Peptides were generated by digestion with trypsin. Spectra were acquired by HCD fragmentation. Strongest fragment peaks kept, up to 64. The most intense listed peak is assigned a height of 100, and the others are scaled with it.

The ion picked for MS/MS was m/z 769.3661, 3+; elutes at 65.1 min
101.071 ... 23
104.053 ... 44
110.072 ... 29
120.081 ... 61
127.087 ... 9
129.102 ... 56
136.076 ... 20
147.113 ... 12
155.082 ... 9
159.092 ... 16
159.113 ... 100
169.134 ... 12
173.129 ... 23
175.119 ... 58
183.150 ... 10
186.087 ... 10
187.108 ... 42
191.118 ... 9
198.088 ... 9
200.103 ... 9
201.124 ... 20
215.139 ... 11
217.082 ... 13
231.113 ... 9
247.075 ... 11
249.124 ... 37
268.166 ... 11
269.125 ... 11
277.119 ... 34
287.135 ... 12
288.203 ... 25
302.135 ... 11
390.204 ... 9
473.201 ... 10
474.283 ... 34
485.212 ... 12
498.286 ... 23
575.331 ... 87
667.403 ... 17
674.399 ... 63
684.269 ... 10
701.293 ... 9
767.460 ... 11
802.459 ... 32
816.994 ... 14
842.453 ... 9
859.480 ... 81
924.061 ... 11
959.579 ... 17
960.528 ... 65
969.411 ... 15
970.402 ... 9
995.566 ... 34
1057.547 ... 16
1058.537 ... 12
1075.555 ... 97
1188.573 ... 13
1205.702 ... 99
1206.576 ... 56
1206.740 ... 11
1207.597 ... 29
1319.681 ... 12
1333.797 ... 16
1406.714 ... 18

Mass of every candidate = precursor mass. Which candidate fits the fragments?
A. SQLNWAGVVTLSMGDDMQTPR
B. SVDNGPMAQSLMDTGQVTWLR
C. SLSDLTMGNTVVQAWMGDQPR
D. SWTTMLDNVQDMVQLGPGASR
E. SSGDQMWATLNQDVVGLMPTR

B fits best. Matched b and y ions per candidate: 1 for A, 15 for B, 2 for C, 2 for D and 1 for E.

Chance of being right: 0.90
Matched peaks:
- immonium Q, 101.071
- immonium M, 104.053
- internal GP-CO, 127.087
- internal GP, 155.082
- immonium W, 159.092
- a2, 159.113
- internal SL-CO, 173.129
- y1, 175.119
- internal GQ, 186.087
- b2, 187.108
- internal AQ, 200.103
- internal SL, 201.124
- internal DT, 217.082
- internal MD, 247.075
- internal NGP, 269.125
- internal AQS, 287.135
- y2, 288.203
- b3, 302.135
- b5, 473.201
- y3, 474.283
- y4, 575.331
- y5, 674.399
- b7-NH3, 684.269
- b7, 701.293
- y6, 802.459
- y7-NH3, 842.453
- y7, 859.480
- y8, 960.528
- b10-H2O, 969.411
- b10-NH3, 970.402
- y9-H2O, 1057.547
- y9-NH3, 1058.537
- y9, 1075.555
- y11, 1319.681
- y12, 1406.714